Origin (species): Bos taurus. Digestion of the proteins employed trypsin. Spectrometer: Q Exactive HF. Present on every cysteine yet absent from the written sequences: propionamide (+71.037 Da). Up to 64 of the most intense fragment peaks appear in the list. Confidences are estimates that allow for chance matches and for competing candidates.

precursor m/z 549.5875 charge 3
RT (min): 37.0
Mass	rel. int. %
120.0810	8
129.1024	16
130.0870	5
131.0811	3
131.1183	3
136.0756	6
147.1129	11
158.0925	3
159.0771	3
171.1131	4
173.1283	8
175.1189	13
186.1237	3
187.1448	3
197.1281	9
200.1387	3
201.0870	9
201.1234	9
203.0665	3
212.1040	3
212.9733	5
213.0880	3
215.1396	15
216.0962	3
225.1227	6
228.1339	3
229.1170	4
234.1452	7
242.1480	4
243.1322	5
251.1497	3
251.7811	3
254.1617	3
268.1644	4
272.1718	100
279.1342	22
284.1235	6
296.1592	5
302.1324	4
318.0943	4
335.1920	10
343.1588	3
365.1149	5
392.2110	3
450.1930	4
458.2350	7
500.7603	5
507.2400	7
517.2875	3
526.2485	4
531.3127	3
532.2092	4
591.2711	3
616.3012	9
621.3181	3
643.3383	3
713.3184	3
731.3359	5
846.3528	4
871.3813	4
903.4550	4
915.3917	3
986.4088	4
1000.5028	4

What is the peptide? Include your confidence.
ELAETVASDDGTADPR, probability 99%

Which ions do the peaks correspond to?
131.0811: int AS-CO
158.0925: y1-NH3
159.0771: int AS
171.1131: int VA
173.1283: int TV-CO
175.1189: y1
201.0870: int AE
201.1234: int TV
203.0665: int SD
213.0880: int DP
215.1396: a2
225.1227: b2-H2O
243.1322: b2
254.1617: y2-H2O
272.1718: y2
284.1235: int ADP
296.1592: b3-H2O
302.1324: int AET
318.0943: int SDD
458.2350: y4
526.2485: b5-H2O
616.3012: y6
643.3383: b6
713.3184: y7-H2O
731.3359: y7
846.3528: y8
915.3917: y9-H2O
986.4088: y10-H2O

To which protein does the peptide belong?
Clustered mitochondria protein homolog (CLUH, A0A3Q1LJJ5), residues 872 to 887.

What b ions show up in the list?
b2 and b6.

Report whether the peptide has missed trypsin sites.
Zero missed sites.